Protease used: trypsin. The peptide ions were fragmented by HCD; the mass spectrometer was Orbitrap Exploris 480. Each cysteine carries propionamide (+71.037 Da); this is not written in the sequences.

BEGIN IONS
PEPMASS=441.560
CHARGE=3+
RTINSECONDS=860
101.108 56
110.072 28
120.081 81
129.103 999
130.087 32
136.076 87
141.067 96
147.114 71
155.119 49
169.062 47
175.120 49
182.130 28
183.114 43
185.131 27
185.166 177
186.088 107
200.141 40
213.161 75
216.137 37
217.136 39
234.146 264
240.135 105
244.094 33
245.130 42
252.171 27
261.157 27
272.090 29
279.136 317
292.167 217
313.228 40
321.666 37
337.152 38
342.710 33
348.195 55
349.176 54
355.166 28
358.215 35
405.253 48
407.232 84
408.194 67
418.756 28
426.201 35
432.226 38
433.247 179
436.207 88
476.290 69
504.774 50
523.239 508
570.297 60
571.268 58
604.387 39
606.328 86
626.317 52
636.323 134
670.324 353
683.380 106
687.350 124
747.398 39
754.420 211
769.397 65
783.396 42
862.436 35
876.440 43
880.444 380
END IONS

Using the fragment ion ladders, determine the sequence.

Since the precursor at m/z 441.560 has charge 3+, its neutral mass is 1321.658 Da.

y series (read from the C-terminus; start 19.018, water plus a proton):
y1 147.114: +128.096 = K
y2 234.146: +87.032 = S
y3 349.176: +115.030 = D
y4 436.207: +87.031 = S
y5 523.239: +87.032 = S
y6 636.323: +113.084 = L/I
y7 783.396: +147.073 = F
y8 880.444: +97.048 = P
Delta mass, final y ion to intact peptide (MH+): 442.22 = unidentified residues

We read the b series from the N-terminus, starting from a proton (1.007):
b2 186.088: +185.081 = perhaps A + N, or G + Q (order unknown)
b(n) 687.350: +501.262 = unidentified residues

b 186.088 plus y 880.444 differs from the neutral mass plus two protons by 257.14 = perhaps E + K, or R + T (order unknown)

What the steps support is (185.081 Da)(257.14 Da)PFLSSDSK; they leave the rest open. Each L may be isoleucine.

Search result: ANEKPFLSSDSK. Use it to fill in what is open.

Gap 185.081 -> AN (185.080)
Gap 257.14 -> EK (257.138)
The whole peptide comes to 1321.651 Da, against 1321.658 measured.

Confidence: 99%
Annotated peaks:
* 129.10 = y1-18
* 523.24 = y5
* 880.44 = y8
* 670.32 = b6-17
* 234.15 = y2
* 636.32 = y6
* 687.35 = b6
* 186.09 = b2
* 436.21 = y4
* 120.08 = Imm-F
* 147.11 = y1
* 101.11 = Imm-K
* 348.20 = int FLS
* 349.18 = y3
* 626.32 = y11^2
* 504.77 = y9^2
* 169.06 = b2-17
* 783.40 = y7
* 216.14 = y2-18
* 862.44 = y8-18
* 426.20 = b4-17
* 358.22 = int PFL
* 130.09 = y1-17